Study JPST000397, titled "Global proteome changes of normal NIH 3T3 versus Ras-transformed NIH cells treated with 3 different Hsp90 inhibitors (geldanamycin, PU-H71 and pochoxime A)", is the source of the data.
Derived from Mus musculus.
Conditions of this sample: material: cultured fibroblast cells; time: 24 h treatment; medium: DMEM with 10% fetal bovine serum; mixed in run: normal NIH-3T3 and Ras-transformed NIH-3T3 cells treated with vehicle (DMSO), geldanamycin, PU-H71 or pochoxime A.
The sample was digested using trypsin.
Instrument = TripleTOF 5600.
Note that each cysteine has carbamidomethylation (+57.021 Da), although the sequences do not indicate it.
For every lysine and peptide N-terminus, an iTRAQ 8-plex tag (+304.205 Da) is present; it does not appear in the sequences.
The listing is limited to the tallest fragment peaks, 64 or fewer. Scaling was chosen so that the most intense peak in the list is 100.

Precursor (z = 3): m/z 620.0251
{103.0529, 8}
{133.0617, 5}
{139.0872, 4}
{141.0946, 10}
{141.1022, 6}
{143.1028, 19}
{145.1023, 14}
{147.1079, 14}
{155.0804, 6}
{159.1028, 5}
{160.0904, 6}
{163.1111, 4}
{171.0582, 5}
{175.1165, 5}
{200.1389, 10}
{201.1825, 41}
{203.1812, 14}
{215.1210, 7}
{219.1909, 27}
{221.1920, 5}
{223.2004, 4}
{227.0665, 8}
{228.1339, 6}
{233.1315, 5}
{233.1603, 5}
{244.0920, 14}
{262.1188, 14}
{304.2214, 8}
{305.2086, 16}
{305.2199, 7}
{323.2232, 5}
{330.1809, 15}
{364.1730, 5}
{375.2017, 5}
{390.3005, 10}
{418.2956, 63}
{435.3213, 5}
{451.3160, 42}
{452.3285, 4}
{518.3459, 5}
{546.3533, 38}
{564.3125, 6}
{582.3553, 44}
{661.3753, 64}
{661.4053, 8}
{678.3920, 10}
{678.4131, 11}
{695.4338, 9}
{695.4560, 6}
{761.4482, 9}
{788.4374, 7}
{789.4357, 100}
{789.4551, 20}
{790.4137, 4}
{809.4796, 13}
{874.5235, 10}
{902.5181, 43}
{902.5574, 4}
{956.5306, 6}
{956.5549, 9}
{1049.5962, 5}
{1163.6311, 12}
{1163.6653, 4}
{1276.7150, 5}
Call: LQDQIFNLMK
Posterior probability: 99%
Not ruled out: n/a
Mass error: -5.9 ppm; Cleavages seen: 9 of 9; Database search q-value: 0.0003; Species: Mus musculus; Observed mass: 1857.053 Da
Peak assignments: 451.32 is y_1, 582.36 is y_2, 695.43 is y_3, 809.48 is y_4, 956.55 is y_5, 418.30 is b_1, 546.35 is b_2, 661.38 is b_3, 789.44 is b_4, 902.52 is b_5, 1049.60 is b_6, 1163.63 is b_7, 1276.72 is b_8, 678.41 is y_3-NH3, 390.30 is a_1, 874.52 is a_5, 200.14 is int(NL-CO), 228.13 is int(NL), 244.09 is int(QD), 262.12 is int(FN), 375.20 is int(IFN), 305.21 is whole tag